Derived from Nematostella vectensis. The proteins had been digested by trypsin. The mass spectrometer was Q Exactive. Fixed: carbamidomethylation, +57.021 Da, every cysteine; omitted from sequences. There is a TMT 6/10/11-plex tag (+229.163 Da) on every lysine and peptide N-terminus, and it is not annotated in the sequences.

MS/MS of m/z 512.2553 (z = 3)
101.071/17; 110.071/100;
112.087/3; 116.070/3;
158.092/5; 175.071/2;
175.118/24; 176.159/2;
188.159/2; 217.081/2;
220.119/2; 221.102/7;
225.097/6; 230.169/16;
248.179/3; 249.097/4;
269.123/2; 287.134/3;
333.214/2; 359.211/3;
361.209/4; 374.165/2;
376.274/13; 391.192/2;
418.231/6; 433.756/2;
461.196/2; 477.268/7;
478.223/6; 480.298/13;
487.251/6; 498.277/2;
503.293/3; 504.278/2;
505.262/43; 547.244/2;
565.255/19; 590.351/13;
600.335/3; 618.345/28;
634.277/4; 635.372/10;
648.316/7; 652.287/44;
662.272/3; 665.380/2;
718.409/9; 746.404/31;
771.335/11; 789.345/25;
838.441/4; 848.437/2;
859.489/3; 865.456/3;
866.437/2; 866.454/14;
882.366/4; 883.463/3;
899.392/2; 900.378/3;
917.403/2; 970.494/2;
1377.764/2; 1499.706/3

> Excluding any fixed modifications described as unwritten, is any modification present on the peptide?
None.

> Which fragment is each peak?
175.118 -> y1; 391.192 -> y3; 478.223 -> y4; 565.255 -> y5; 652.287 -> y6; 789.345 -> y7; 917.403 -> y8; 361.209 -> b1; 418.231 -> b2; 505.262 -> b3; 618.345 -> b4; 746.404 -> b5; 883.463 -> b6; 970.494 -> b7; 158.092 -> y1-NH3; 287.134 -> y2-NH3; 374.165 -> y3-NH3; 461.196 -> y4-NH3; 547.244 -> y5-H2O; 634.277 -> y6-H2O; 771.335 -> y7-H2O; 899.392 -> y8-H2O; 900.378 -> y8-NH3; 487.251 -> b3-H2O; 600.335 -> b4-H2O; 865.456 -> b6-H2O; 866.437 -> b6-NH3; 333.214 -> a1; 477.268 -> a3; 590.351 -> a4; 718.409 -> a5; 175.071 -> SS internal; 217.081 -> SE internal; 225.097 -> HS internal; 101.071 -> imm. Q; 110.071 -> imm. H; 112.087 -> imm. R-NH3; 230.169 -> tag ion

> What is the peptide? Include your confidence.
- MGSLQHSSSSER, 0.99

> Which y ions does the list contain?
y1, y3, y4, y5, y6, y7 and y8.

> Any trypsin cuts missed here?
The peptide contains none.

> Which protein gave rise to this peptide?
ShKT domain-containing protein (NEMVEDRAFT_v1g239871, A7RPY1), residues 336 to 347.

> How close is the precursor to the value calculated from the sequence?
The m/z should be 512.2542 in theory, so the error is +2.1 ppm.